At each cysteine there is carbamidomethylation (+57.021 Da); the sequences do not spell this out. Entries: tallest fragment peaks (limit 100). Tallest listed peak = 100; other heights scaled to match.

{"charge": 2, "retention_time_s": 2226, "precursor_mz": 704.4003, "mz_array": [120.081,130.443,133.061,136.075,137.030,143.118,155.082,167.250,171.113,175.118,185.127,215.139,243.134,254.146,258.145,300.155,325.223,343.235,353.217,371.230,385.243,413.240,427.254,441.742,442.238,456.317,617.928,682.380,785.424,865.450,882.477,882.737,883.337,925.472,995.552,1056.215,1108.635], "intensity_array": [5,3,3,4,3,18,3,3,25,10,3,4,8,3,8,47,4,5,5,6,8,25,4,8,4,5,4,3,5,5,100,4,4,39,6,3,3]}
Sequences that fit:
* AVELIPGGVNSPVR [good]
Theoretical neutral mass: 1406.7882 Da
Explained intensity: 69%
Backbone bonds with an ion: 6 of 13
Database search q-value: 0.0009
Order taken from the database: A1-V2, G7-V13
Fragment matches: 175.118 y1, 785.424 y8, 882.477 y9, 441.742 y9²⁺, 995.552 y10, 1108.635 y11, 171.113 b2, 300.155 b3, 413.240 b4, 865.450 y9-NH3, 143.118 a2, 385.243 a4, 155.082 int PG, 215.139 int EL-CO, 243.134 int EL

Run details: The protease used was trypsin. For these measurements the instrument was Q Exactive HF and fragmentation was done by HCD.